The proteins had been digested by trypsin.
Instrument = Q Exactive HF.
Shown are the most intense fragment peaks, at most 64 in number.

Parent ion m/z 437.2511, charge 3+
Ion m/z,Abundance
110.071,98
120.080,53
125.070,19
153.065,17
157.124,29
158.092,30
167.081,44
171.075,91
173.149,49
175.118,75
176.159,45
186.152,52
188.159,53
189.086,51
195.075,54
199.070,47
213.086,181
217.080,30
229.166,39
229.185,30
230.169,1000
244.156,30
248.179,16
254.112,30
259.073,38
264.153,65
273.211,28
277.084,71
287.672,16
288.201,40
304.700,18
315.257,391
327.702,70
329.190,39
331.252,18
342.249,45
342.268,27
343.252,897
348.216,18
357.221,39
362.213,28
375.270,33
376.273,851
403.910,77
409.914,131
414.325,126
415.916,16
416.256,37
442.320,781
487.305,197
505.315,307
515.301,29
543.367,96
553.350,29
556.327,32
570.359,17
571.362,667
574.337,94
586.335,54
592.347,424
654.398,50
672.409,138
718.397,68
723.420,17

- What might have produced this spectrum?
  - (tmt)-LVEM(ox)SEK(tmt) (prob. 99%)

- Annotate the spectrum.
  189.09  SE-28 internal
199.07  SE-18 internal
217.08  SE internal
230.17  tag ion
244.16  y2-18(2+)
259.07  EM(ox)-18 internal
277.08  EM(ox) internal
287.67  y3-18(2+)
315.26  a1
343.25  b1
376.27  y1
414.33  a2
415.92  prec-64(3+)
442.32  b2
487.31  y2-18
505.32  y2
543.37  a3
553.35  b3-18
571.36  b3
574.34  y3-18
592.35  y3
654.40  b4-64
718.40  b4

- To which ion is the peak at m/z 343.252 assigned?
  The signal at m/z 343.252 is annotated b1: the first residue (L), charge 1+.

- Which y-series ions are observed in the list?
  y1, y2 and y3.